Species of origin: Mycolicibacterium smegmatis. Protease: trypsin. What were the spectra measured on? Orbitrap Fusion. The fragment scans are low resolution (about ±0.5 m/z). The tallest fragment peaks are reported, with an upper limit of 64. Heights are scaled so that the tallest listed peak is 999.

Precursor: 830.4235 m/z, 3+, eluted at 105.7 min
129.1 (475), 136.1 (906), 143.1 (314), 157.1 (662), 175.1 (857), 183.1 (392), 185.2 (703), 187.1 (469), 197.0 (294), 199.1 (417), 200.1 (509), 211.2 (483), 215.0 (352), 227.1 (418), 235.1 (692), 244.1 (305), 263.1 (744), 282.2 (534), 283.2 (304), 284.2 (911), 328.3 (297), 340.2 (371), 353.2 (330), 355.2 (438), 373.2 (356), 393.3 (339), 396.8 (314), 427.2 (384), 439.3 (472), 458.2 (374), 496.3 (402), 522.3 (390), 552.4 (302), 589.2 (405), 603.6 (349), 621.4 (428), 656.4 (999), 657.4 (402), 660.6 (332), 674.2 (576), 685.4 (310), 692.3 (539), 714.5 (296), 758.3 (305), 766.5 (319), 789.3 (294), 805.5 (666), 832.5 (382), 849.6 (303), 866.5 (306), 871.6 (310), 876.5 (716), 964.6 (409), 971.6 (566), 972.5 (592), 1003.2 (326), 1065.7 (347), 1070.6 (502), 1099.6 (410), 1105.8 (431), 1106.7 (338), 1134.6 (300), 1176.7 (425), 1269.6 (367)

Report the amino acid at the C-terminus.
Arginine [R].

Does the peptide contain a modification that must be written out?
None to report.

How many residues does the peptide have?
24 residues in total.

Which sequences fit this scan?
VYITDDYTATGIAGTAAIAVEFAR (confidence 99%)

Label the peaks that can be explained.
- imm(Y), 136.1
- y1, 175.1
- b2, 263.1
- y8, 876.5
- a2, 235.1
- y7, 805.5
- y1-H2O, 157.1
- y14(2+), 674.2
- y6, 692.3
- y5, 621.4
- y12, 1176.7
- y12(2+), 589.2
- y4, 522.3
- y3, 393.3
- y3(2+), 197.0